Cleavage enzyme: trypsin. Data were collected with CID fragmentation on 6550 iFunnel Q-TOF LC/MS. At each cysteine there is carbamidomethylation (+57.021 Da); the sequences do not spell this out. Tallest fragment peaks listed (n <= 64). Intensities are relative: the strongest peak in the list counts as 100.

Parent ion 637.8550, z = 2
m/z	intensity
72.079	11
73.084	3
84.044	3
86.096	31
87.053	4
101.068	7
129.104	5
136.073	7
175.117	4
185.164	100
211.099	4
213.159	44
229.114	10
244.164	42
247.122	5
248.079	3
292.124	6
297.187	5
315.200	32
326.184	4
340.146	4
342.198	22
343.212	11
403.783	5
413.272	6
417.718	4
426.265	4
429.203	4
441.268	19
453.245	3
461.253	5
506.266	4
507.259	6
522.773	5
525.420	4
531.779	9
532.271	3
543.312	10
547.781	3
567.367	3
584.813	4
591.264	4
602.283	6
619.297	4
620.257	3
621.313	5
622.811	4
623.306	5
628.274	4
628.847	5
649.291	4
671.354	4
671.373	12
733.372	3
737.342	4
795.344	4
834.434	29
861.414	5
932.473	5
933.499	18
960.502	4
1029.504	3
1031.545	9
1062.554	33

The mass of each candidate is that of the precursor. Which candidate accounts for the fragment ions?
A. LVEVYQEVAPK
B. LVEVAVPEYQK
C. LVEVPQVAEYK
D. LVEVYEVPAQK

Result: A, LVEVYQEVAPK. Matched b and y ions by option: 14 for A, 8 for B, 8 for C and 10 for D.

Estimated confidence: 0.99
Marked peaks:
| m/z | ion |
|---|---|
| 72.079 | immonium V |
| 84.044 | immonium E-H2O |
| 86.096 | immonium L/I |
| 136.073 | immonium Y |
| 185.164 | a2 |
| 213.159 | b2 |
| 244.164 | y2 |
| 315.200 | y3 |
| 342.198 | b3 |
| 413.272 | a4 |
| 417.718 | y7++ |
| 441.268 | b4 |
| 522.773 | y9-H2O++ |
| 531.779 | y9++ |
| 543.312 | y5 |
| 628.847 | p-H2O++ |
| 671.373 | y6 |
| 834.434 | y7 |
| 933.499 | y8 |
| 960.502 | b8 |
| 1031.545 | b9 |
| 1062.554 | y9 |